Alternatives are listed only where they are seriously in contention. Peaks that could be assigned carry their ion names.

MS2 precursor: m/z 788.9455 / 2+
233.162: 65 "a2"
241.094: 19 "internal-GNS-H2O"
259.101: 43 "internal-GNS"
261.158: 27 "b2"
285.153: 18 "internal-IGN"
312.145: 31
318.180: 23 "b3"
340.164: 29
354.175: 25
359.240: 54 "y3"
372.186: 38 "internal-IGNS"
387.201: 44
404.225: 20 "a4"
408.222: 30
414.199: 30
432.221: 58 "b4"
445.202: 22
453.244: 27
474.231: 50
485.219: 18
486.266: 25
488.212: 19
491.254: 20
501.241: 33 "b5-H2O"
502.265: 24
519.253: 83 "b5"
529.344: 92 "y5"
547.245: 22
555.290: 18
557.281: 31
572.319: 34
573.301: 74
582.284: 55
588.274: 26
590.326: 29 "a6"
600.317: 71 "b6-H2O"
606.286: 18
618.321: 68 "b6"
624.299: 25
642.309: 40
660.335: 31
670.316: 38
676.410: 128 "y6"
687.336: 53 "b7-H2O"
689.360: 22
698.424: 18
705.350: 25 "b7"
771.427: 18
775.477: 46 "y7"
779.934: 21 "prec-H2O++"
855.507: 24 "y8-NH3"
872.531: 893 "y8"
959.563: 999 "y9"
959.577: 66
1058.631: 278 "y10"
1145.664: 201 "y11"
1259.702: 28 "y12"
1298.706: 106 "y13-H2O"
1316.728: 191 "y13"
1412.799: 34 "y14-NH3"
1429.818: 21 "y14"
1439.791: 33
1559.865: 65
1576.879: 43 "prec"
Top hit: FIGNSVSPVFAVIAR (50%); or FLGNSVSPVFAVIAR (50%)
The I/L forms fit the peaks equally well.
Observed mass: 1575.876 Da

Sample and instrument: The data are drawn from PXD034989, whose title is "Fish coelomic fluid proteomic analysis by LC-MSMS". Cleaved with trypsin. Which instrument? timsTOF Pro.